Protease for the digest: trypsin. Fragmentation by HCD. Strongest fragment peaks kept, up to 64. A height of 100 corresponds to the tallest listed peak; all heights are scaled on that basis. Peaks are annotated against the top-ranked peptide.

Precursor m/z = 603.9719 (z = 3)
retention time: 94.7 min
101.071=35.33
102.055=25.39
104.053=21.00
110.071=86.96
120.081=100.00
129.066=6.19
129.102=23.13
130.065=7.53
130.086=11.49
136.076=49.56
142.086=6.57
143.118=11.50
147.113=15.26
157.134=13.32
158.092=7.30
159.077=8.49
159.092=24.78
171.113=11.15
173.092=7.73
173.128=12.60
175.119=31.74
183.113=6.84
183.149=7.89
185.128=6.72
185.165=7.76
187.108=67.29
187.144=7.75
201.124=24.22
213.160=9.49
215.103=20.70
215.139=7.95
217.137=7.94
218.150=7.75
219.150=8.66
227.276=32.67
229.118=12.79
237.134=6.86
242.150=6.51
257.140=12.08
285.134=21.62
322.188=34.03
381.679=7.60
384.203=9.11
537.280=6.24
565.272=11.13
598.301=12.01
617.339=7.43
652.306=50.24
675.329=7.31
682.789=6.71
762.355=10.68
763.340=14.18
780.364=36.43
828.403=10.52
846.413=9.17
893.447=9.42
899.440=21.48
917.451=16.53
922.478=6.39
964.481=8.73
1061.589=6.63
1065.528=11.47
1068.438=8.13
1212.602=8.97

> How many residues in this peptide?
15 residues.

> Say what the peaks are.
101.071 [immonium Q], 102.055 [immonium E], 110.071 [immonium H], 120.081 [immonium F], 157.134 [AI-28 internal], 158.092 [y1-17], 173.092 [TA internal], 175.119 [y1], 185.128 [AI internal], 187.108 [a2], 215.103 [b2], 237.134 [VH internal], 242.150 [IQ internal], 257.140 [HF-28 internal], 285.134 [HF internal], 322.188 [y2], 381.679 [y6-18^2+], 384.203 [FVH internal], 565.272 [y4], 598.301 [b5], 652.306 [y5], 675.329 [y11^2+], 762.355 [y6-18], 763.340 [y6-17], 780.364 [y6], 828.403 [b7-18], 846.413 [b7], 893.447 [y7], 899.440 [b8-18], 917.451 [b8], 964.481 [y8], 1065.528 [y9], 1212.602 [y10]

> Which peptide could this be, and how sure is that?
DVFVHFTAIQSNEFR - confident, 99%